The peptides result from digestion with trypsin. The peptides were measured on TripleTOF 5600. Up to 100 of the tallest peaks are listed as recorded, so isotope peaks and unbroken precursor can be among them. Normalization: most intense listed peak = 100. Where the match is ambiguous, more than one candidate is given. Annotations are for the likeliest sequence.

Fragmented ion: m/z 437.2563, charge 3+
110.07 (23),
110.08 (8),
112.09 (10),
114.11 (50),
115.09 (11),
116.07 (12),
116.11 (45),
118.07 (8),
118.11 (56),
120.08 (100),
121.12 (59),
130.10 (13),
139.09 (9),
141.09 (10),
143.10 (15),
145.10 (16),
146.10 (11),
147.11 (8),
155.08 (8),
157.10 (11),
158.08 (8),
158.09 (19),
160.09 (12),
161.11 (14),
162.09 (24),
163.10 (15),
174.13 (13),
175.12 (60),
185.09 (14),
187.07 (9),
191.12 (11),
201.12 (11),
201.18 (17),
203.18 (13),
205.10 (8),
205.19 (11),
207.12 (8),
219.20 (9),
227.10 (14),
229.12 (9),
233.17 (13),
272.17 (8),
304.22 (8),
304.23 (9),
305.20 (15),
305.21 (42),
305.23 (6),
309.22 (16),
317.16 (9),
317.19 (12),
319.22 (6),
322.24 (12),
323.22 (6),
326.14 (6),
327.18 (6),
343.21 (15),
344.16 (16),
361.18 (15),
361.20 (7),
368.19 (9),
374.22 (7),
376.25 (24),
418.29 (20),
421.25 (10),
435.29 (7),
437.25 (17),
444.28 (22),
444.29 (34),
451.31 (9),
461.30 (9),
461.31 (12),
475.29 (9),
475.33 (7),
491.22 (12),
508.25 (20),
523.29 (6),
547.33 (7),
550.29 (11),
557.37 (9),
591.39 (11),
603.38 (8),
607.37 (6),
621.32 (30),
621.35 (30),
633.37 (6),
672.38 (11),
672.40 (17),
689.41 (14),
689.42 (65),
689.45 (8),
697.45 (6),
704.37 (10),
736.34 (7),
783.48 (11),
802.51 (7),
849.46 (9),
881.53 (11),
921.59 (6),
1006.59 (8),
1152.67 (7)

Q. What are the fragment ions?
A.
* 114.11 = reporter ion
* 116.11 = reporter ion
* 118.11 = reporter ion
* 121.12 = reporter ion
* 158.09 = y1-NH3
* 175.12 = y1
* 344.16 = y3-NH3
* 361.18 = y3
* 437.25 = p+++
* 461.31 = b1
* 475.29 = b5++
* 491.22 = y4-NH3
* 508.25 = y4
* 557.37 = b2-NH3
* 621.32 = y5
* 672.40 = b3-NH3
* 689.42 = b3
* 802.51 = b4
* 849.46 = y7
* 1006.59 = b6

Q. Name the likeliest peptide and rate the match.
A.
* [+304.2054]-RLDLFGER | 0.98

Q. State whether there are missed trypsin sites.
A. The peptide has 1, after R1.

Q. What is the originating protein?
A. Peptidase M3A/M3B catalytic domain-containing protein (MIPEP, A0ABI7YP33), residues 55 to 62.

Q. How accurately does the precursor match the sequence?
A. Calc. m/z 437.2558, error +1.1 ppm.

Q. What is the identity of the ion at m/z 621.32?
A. The peak at m/z 621.32 is assigned to y5, which represents the last 5 residues (LFGER), charge 1+.